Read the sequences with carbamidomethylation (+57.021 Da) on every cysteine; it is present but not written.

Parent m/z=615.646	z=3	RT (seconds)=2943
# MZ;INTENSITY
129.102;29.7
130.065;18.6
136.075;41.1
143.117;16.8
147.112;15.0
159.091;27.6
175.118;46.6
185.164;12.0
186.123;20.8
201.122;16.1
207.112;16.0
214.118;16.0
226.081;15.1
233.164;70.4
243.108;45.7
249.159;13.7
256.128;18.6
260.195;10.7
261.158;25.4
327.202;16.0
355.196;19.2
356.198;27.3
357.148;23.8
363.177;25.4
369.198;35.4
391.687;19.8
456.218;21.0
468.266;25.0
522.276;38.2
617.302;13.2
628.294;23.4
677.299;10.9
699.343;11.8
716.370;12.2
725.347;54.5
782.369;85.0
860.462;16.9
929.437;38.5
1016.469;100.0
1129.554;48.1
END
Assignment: IFNQNVISFGPCVGHR
Confidence in the match: 99%
Other contenders: none
Share of listed intensity explained: 70% | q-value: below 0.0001 | Source protein: Uncharacterized protein (PTTT1_LOCUS22232, A0A8J9X4N8) | Species: Phaeodactylum tricornutum | Observed mass: 1843.916 Da | Order not shown by the fragments: I1-F2, N3-N5, G14-H15
Ion assignments:
  175.118 y1
  186.123 internal-NV-CO
  201.122 internal-IS
  214.118 internal-NV
  233.164 a2
  243.108 internal-NQ
  261.158 b2
  327.202 internal-NVI
  357.148 internal-NQN
  363.177 y6^2
  369.198 y3
  391.687 y7^2
  456.218 internal-NQNV
  468.266 y4
  617.302 b5
  628.294 y5
  699.343 b6-NH3
  716.370 b6
  725.347 y6
  782.369 y7
  929.437 y8
  1016.469 y9
  1129.554 y10

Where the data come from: Sample source (organism): Phaeodactylum tricornutum. Sample details: material: cells. Digest: trypsin. Instrument of acquisition: Q Exactive Plus.